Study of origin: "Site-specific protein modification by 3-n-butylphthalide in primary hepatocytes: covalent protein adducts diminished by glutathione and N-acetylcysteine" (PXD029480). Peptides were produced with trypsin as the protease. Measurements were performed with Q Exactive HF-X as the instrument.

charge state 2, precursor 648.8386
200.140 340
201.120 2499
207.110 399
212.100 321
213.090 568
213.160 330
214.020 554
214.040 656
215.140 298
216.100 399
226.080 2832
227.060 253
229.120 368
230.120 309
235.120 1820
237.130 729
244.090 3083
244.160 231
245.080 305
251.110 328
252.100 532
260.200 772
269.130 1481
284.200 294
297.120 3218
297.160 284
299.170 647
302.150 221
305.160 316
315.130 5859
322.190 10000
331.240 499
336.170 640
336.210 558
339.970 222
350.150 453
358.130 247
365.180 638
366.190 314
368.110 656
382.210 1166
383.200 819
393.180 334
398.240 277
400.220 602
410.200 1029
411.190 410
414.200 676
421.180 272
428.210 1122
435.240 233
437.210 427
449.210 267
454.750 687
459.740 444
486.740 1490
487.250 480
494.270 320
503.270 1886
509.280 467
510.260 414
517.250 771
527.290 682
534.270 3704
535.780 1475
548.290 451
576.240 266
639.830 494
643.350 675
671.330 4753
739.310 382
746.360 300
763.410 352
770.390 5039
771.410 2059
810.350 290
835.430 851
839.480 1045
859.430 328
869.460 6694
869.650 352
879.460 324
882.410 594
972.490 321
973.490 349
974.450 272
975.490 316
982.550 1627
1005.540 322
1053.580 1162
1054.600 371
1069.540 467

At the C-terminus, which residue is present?
R = arginine.

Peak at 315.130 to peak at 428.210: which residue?
The match is leucine or isoleucine (L/I): gap 113.080, residue mass 113.084.

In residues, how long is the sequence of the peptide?
11 residues long.

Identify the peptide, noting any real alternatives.
ENAIVVHPDFR
Certainty: secure

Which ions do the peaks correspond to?
213.160 is int. IV, 216.100 is a2, 226.080 is b2-H2O, 235.120 is int. HP, 244.090 is b2, 297.120 is b3-H2O, 299.170 is int. NAI, 305.160 is y2-NH3, 315.130 is b3, 322.190 is y2, 336.170 is y5++, 382.210 is b7++, 398.240 is int. NAIV, 400.220 is a4, 410.200 is b4-H2O, 411.190 is b4-NH3, 428.210 is b4, 435.240 is y7++, 437.210 is y3, 509.280 is b5-H2O, 510.260 is b5-NH3, 517.250 is y4-NH3, 527.290 is b5, 534.270 is y4, 639.830 is precursor-H2O++, 671.330 is y5, 763.410 is b7, 770.390 is y6, 869.460 is y7, 975.490 is b9, 982.550 is y8, 1053.580 is y9